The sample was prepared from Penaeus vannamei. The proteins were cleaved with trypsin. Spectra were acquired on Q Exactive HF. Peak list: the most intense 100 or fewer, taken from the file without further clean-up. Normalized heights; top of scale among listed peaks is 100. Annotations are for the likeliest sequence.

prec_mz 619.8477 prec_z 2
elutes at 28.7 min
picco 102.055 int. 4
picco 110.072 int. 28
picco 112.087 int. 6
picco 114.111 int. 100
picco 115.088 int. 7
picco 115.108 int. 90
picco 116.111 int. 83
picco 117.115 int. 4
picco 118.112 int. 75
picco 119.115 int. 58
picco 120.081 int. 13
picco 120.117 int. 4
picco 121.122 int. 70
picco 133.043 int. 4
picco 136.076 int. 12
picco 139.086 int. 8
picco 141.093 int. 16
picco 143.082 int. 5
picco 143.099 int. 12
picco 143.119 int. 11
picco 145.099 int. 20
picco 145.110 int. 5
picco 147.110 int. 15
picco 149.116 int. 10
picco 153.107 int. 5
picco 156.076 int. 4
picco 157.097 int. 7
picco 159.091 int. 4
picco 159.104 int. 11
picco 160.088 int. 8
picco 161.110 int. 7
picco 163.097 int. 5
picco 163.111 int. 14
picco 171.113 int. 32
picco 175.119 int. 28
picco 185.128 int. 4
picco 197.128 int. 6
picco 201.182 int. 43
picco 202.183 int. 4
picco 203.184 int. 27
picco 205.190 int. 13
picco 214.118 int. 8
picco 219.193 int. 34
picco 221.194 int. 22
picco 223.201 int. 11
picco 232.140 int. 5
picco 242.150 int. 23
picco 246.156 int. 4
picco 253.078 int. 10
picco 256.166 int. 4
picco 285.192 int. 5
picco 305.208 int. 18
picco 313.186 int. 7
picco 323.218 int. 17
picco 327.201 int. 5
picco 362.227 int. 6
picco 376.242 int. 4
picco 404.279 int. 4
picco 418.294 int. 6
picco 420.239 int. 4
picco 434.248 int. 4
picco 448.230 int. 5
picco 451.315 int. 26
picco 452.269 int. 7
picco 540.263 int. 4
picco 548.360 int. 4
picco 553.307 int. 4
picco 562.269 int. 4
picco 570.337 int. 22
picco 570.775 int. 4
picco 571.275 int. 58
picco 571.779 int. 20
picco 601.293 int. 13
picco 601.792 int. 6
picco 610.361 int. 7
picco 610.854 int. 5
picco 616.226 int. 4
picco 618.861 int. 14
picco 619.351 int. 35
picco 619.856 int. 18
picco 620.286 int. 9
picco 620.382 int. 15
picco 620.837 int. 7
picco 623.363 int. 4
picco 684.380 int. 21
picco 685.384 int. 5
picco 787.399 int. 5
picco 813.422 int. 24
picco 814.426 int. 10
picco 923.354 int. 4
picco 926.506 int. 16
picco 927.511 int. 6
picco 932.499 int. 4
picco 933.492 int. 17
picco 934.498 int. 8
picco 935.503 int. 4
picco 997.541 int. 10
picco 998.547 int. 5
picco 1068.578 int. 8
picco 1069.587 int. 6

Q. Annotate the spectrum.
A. y(1)+ +R 175.12; y(2)+ +A 246.16; y(5)+ +PNL 570.34; y(6)+ +N 684.38; y(7)+ +E 813.42; y(8)+ +L 926.51; y(9)+ +A 997.54; y(10)+ +A 1068.58; b(2)+ +VA 171.11; b(3)+ +A 242.15; b(4)+ +A 313.19; y(5)-NH3+ 553.31; a(2)+ 143.12; a(4)+ 285.19; int AAA 214.12; int AAL 256.17; int AAAL 327.20; imm(E) 102.06; imm(R-NH3) 112.09; reporter ion 114.11; reporter ion 115.11; reporter ion 116.11; reporter ion 117.12; reporter ion 118.11; reporter ion 119.12; reporter ion 120.12; reporter ion 121.12; y(6)+ isotope 685.38; y(7)+ isotope 814.43; y(8)+ isotope 927.51; y(9)+ isotope 998.55; y(10)+ isotope 1069.59

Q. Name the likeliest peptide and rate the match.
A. VAAALENPNLAR (almost certain, 99%)

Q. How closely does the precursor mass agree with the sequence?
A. With a calculated m/z of 619.8462, the error comes to +2.4 ppm.

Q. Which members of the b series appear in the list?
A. b2, b3 and b4.

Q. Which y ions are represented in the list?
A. y1, y2, y5, y6, y7, y8, y9 and y10.